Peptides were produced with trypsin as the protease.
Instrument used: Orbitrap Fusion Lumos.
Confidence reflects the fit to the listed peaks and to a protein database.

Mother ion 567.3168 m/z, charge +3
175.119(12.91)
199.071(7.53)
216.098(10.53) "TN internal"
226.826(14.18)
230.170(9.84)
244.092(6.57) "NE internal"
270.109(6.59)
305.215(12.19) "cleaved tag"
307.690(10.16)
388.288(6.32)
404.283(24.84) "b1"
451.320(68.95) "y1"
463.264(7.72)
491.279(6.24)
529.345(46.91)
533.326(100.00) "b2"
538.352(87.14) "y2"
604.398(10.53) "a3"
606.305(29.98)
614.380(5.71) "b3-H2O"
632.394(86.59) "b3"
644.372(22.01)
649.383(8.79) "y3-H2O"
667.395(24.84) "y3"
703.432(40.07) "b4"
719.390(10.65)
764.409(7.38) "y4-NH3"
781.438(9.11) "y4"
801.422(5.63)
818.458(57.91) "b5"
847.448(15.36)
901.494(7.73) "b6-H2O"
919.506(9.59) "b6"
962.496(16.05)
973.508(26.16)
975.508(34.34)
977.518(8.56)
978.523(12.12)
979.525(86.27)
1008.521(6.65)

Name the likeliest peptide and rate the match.
(tmtpro)-VEVADTNESK(tmtpro) (firm)

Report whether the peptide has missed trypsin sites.
None.

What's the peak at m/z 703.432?
m/z 703.432 is identified as b4, representing the first 4 residues (VEVA), charge 1+.

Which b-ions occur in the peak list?
b1, b2, b3, b4, b5 and b6.